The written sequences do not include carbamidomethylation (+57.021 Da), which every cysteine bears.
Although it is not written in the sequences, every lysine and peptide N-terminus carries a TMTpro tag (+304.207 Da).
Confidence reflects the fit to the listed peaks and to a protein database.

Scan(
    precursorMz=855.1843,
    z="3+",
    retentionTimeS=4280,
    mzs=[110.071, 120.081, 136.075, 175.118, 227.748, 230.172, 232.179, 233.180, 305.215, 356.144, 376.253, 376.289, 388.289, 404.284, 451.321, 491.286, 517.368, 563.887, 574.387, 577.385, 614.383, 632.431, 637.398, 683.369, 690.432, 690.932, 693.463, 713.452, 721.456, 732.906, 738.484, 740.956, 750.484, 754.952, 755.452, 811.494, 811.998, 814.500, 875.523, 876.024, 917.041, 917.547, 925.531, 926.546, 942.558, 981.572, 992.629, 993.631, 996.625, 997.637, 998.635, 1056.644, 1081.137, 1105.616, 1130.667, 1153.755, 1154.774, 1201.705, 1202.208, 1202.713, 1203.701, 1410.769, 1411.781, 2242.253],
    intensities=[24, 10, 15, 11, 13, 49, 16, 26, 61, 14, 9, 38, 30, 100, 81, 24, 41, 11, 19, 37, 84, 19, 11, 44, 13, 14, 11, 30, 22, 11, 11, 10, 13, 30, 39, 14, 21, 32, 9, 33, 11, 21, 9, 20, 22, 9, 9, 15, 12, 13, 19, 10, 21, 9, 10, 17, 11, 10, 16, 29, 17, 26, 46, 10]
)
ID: VIGFKPEEIQTVYK
Assignment confidence: secure
Modifications: only the fixed ones
Formula: C102[13C]21H198N20[15N]6O31
Error: +2.6 ppm
Matched intensity: 58%
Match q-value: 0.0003
Source protein: Unconventional myosin-Id (MYO1D, O94832)
Measured neutral mass: 2562.531 Da
Order taken from the database: P6-E7
Fragment matches: 451.32: y1, 614.38: y2, 713.45: y3, 814.50: y4, 942.56: y5, 1410.77: y9, 404.28: b1, 517.37: b2, 574.39: b3, 721.46: b4, 1153.76: b5, 577.39: b5(2+), 690.43: b7(2+), 754.95: b8(2+), 811.49: b9(2+), 875.52: b10(2+), 925.53: y5-17, 917.04: b11-18(2+), 376.29: a1, 693.46: a4, 356.14: int. PEE, 637.40: int. GFK, 750.48: int. IGFK, 120.08: imm. F, 136.08: imm. Y, 305.22: cleaved tag, 690.93: b7(2+)+i, 755.45: b8(2+)+i, 812.00: b9(2+)+i, 917.55: b11-18(2+)+i

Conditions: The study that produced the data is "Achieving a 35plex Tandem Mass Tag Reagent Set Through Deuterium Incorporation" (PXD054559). Organism(s): Homo sapiens. Sample details: material: cells. The digesting enzyme was trypsin. MS2 fragmentation method: HCD.